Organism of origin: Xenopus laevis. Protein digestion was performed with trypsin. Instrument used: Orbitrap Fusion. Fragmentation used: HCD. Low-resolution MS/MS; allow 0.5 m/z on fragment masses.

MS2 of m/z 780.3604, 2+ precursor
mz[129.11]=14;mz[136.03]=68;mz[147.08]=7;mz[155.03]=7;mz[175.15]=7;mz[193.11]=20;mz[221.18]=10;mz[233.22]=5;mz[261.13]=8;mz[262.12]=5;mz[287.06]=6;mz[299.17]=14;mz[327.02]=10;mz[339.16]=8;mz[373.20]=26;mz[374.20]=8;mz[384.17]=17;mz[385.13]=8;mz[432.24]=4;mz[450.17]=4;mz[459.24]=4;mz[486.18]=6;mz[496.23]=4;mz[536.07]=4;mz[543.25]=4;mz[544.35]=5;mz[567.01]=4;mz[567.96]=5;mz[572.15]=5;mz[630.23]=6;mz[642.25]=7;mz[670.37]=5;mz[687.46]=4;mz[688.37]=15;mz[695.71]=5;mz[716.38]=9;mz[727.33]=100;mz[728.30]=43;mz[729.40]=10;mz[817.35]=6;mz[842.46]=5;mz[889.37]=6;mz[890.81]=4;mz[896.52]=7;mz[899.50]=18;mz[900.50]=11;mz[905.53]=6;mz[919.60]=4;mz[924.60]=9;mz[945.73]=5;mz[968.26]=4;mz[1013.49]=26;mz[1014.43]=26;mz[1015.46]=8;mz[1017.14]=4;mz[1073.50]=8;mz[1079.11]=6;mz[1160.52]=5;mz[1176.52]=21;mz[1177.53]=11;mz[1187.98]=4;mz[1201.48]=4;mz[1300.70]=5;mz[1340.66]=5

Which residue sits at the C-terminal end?
That is arginine (R).

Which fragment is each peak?
175.15 -> y1; 373.20 -> y3; 486.18 -> y4; 543.25 -> y5; 630.23 -> y6; 727.33 -> y7; 842.46 -> y8; 899.50 -> y9; 1013.49 -> y10; 1176.52 -> y11; 670.37 -> y12^2; 221.18 -> b2; 384.17 -> b3; 193.11 -> a2; 136.03 -> imm. Y; 374.20 -> y3 iso1; 728.30 -> y7 iso1; 900.50 -> y9 iso1; 1177.53 -> y11 iso1

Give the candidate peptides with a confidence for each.
GYYYNGDPSGLPTR
P(correct): 0.99

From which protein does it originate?
Ubiquitin-like modifier-activating enzyme ATG7 (LOC108704011, A0A8J1MYJ6), residues 56 to 69.

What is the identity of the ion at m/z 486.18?
Peak at m/z 486.18, assigned y4: the last 4 residues (LPTR), charge 1+.

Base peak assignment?
Ion y7 is the peak at m/z 727.33: the last 7 residues (PSGLPTR), charge 1+.

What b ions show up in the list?
b2 and b3.